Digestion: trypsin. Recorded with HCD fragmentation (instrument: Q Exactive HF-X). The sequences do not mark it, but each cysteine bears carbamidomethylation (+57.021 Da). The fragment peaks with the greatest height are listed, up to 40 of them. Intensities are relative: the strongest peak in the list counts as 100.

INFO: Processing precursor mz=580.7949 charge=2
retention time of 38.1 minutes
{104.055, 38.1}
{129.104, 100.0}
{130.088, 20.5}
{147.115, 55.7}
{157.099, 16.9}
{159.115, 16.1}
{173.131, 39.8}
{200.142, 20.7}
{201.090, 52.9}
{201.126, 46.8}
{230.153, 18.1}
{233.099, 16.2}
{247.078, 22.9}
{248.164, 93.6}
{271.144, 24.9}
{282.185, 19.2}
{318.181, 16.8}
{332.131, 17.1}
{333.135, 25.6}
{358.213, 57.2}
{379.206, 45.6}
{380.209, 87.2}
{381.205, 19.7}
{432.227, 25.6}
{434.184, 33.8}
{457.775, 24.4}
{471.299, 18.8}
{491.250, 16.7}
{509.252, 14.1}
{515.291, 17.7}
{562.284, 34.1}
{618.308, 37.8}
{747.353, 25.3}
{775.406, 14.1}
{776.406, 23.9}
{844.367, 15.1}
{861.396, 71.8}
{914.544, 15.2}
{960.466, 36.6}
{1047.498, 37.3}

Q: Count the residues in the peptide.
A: The peptide is 10 residues long.

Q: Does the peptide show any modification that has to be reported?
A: No reportable modification.

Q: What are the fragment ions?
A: 147.115 (y1); 318.181 (y3); 432.227 (y4); 618.308 (y5); 747.353 (y6); 861.396 (y7); 960.466 (y8); 1047.498 (y9); 201.126 (b2); 129.104 (y1-H2O); 130.088 (y1-NH3); 844.367 (y7-NH3); 282.185 (b3-H2O); 173.131 (a2)

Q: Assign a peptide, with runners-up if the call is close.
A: LSVNEWNGNK
Est. probability: 0.99
Lower-ranked matches: none

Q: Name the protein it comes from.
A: Single-stranded-DNA-specific exonuclease RecJ (recJ, A0AAW9JRD0, Carnobacterium maltaromaticum), residues 544 to 553.

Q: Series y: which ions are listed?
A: y1, y3, y4, y5, y6, y7, y8 and y9.

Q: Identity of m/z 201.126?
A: For m/z 201.126, the assignment is b2: the first 2 residues (LS), charge 1+.